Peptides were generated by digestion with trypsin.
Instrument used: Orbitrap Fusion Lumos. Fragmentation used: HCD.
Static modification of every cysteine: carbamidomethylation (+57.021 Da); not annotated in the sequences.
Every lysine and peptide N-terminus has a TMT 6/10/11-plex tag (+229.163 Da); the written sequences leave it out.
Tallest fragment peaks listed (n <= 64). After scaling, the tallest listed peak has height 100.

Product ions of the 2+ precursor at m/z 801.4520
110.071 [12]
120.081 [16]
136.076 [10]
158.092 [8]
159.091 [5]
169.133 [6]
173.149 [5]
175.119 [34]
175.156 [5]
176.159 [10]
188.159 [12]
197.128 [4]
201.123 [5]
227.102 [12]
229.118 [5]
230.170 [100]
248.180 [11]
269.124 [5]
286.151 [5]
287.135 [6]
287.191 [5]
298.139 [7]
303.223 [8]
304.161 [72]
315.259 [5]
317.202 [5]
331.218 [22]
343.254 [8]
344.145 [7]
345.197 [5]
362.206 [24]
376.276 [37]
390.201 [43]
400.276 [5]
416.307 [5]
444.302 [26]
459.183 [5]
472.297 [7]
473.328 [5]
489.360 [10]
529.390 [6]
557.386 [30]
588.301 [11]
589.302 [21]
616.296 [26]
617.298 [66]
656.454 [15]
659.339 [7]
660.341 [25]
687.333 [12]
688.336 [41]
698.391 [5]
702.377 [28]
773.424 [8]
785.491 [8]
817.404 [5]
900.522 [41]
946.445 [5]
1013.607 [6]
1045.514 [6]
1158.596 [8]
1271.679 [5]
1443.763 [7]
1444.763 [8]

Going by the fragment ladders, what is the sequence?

The precursor has m/z 801.4520 and charge 2+, which gives a neutral mass of 1600.889 Da.

The y-ion series, read from the C-terminus, with a start of 19.018 (water plus a proton):
y1 175.119: +156.101 = R
y2 304.161: +129.042 = E
y(n) 702.377: +398.216 = a gap of unknown composition
y(n) 817.404: +115.027 = D
y(n) 946.445: +129.041 = E
y(n) 1045.514: +99.069 = V
y(n) 1158.596: +113.082 = L/I
y(n) 1271.679: +113.083 = L/I
Last y -> MH+ (whole peptide): 330.22 = T with the terminal +229.16

b series, read from the N-terminus, beginning at a proton (1.007):
b1 331.218: +330.211 = T with the terminal +229.16
b2 444.302: +113.084 = L/I
b3 557.386: +113.084 = L/I
b4 656.454: +99.068 = V
b5 785.491: +129.037 = E
b6 900.522: +115.031 = D
b7 1013.607: +113.085 = L/I

b 1013.607 plus y 304.161 differs from the neutral mass plus two protons by 285.14 = a gap (could be E + R, or V + W, in either order)

So far the sequence reads TLLVEDL<285.14>ER, with masses in place of the unread parts. Each L may be isoleucine.

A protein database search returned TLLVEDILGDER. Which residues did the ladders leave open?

The gap of 285.14 is LGD, calculated 285.132.
Calculated mass 1600.887 Da; observed 1600.889 Da.

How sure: 99%
What each peak is:
158.092: y_1-NH3
175.119: y_1
230.170: tag ion
286.151: y_2-H2O
287.135: y_2-NH3
303.223: a_1
304.161: y_2
331.218: b_1
344.145: internal VED
416.307: a_2
444.302: b_2
459.183: y_4-NH3
529.390: a_3
557.386: b_3
656.454: b_4
702.377: y_6
785.491: b_5
817.404: y_7
900.522: b_6
946.445: y_8
1013.607: b_7
1045.514: y_9
1158.596: y_10
1271.679: y_11